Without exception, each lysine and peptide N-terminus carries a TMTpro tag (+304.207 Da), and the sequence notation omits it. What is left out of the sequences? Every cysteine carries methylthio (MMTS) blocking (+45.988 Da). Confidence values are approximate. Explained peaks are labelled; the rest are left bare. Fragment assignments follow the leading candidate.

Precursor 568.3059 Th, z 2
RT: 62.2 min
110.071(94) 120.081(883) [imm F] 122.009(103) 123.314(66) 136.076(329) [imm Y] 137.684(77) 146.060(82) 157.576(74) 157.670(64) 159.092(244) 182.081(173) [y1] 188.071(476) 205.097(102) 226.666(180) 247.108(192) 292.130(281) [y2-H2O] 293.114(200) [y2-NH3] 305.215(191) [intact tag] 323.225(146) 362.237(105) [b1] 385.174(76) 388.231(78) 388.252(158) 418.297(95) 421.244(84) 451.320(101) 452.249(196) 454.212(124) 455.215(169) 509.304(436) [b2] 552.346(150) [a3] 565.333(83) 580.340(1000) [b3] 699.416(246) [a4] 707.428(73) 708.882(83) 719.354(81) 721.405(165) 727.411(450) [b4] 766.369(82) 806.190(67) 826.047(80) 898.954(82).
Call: GFAFVQY - 90%
Precursor mass error: -5.4 ppm | Measured neutral mass: 1134.597 Da | Order not fixed by the main ion series: V5-Q6

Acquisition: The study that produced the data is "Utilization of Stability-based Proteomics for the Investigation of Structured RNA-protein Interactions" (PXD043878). The sample was taken from Homo sapiens. Conditions of this sample: strain: LNCaP; material: nuclear lysate. The proteins had been digested by trypsin. Acquisition: HCD on Orbitrap Exploris 480.